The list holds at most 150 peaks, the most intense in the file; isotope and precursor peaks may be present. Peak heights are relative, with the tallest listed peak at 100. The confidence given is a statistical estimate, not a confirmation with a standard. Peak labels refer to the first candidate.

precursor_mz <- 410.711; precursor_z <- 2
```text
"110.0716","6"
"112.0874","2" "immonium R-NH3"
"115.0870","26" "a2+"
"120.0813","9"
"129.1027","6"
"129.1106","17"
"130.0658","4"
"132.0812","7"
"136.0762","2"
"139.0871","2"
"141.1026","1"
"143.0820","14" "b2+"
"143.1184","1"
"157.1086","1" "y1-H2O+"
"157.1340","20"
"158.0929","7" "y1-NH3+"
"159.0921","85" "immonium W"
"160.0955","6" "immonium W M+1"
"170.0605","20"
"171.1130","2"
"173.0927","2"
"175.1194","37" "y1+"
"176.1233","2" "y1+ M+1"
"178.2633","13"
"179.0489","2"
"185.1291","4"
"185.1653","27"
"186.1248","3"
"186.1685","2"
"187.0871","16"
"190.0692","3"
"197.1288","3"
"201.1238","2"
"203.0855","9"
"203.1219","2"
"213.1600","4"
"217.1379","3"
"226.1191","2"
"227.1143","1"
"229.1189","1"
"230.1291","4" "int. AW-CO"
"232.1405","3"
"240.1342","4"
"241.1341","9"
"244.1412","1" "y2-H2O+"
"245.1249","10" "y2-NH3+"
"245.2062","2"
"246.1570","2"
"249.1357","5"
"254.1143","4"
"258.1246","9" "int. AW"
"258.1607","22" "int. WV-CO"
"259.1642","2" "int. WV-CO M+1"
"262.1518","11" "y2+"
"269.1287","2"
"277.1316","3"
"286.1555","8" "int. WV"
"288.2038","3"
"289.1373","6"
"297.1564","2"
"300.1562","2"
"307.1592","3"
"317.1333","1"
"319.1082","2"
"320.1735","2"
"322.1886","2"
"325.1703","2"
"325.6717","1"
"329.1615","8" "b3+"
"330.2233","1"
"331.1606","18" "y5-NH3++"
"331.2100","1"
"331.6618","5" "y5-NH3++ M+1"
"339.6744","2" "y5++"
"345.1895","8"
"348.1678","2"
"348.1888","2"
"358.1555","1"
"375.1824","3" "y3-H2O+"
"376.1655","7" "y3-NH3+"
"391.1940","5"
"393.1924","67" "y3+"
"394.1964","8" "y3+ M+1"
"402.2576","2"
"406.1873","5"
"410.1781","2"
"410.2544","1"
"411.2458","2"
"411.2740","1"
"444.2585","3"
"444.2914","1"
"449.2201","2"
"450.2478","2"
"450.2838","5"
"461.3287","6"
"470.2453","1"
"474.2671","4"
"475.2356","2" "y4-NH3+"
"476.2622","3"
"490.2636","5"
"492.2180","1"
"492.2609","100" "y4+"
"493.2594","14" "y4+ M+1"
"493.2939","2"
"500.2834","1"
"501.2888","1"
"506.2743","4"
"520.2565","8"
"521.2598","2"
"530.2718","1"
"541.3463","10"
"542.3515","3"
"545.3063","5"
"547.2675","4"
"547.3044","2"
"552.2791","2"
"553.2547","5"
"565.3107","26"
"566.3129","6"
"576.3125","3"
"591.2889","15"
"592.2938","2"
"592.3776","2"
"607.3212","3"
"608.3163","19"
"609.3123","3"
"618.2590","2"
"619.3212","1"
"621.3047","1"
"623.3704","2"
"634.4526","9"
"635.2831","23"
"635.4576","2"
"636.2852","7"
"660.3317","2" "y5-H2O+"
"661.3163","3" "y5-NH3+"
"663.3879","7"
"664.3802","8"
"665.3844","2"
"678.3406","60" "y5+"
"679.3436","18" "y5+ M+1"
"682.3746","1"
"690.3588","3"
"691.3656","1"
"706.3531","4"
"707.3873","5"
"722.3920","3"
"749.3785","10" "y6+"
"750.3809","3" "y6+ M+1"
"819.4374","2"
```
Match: AAWVMSR - firm
Explained intensity: 52%
Backbone bonds with an ion: 6 of 6
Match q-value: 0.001
Protein's organism: Rhizobium etli
Observed mass: 819.407 Da

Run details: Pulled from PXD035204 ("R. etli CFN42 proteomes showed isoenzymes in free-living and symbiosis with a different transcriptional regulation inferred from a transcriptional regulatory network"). The biological material was derived from Rhizobium etli CFN 42. Experimental condition: strain: CFN42; material: free-living cells; setting: free-living culture; time: 6 h growth; medium: minimal medium with ammonium chloride and succinate. The protein sample was treated with trypsin for digestion. MS/MS on LTQ, fragmentation by HCD.